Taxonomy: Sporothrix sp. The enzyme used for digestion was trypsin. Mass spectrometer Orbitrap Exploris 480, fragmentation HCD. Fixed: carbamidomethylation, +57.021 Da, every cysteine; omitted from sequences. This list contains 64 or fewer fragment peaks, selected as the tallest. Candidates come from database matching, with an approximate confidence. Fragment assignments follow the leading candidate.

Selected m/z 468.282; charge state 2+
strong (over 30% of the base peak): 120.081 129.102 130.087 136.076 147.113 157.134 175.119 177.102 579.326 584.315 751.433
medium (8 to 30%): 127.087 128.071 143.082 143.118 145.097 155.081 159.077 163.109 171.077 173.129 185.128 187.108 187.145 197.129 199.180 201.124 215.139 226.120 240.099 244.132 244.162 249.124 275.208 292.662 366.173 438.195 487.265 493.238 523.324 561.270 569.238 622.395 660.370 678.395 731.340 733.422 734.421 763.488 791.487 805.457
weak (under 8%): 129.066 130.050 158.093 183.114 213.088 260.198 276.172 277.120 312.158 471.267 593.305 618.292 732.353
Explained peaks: 147.113: y1 +K, 275.208: y2 +K, 523.324: y4 +TF, 622.395: y5 +V, 751.433: y6 +E, 185.128: b2 +AL, 129.102: y1-18, 130.087: y1-17, 733.422: y6-18, 157.134: a2, 120.081: imm(F)
Candidates, best first: {"ALEVTFKK": 0.99}
Share of listed intensity explained: 36% | Backbone bonds with an ion: 5 of 7 | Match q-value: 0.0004 | Order not fixed by the main ion series: A1-L2, T5-F6